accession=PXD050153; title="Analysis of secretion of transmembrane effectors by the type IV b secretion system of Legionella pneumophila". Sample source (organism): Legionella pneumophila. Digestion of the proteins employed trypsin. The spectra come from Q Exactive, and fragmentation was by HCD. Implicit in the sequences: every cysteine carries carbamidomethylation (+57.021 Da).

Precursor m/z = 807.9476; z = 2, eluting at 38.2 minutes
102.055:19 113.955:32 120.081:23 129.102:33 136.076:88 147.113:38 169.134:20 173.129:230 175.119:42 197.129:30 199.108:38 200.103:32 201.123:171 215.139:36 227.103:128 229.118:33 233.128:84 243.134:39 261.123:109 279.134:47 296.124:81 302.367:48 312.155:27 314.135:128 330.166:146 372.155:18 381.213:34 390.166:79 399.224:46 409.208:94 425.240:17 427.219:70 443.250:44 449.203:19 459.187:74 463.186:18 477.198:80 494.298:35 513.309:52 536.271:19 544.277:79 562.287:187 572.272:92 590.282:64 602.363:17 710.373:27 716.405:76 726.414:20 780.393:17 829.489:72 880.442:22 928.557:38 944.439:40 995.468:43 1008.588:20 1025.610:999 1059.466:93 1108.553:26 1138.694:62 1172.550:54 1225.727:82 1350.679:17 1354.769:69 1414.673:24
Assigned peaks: 175.119: y1, 602.363: y5, 716.405: y6, 829.489: y7, 928.557: y8, 1025.610: y9, 513.309: y9++, 1138.694: y10, 1225.727: y11, 1354.769: y12, 726.414: y13++, 261.123: b2, 390.166: b3, 477.198: b4, 590.282: b5, 1008.588: y9-NH3, 372.155: b3-H2O, 459.187: b4-H2O, 572.272: b5-H2O, 233.128: a2, 449.203: a4, 562.287: a5, 169.134: int(PV-CO), 173.129: int(SL-CO), 197.129: int(PV), 199.108: int(PE-CO), 201.123: int(SL), 227.103: int(PE), 296.124: int(PES-H2O), 312.155: int(ESL-H2O), 314.135: int(PES), 330.166: int(ESL), 427.219: int(PESL), 102.055: imm(E), 136.076: imm(Y)
Match: YPESLPVINQSLVR [0.99]
Elemental formula: C73H119N19O22; Error: +1.8 ppm; Matched intensity: 76%; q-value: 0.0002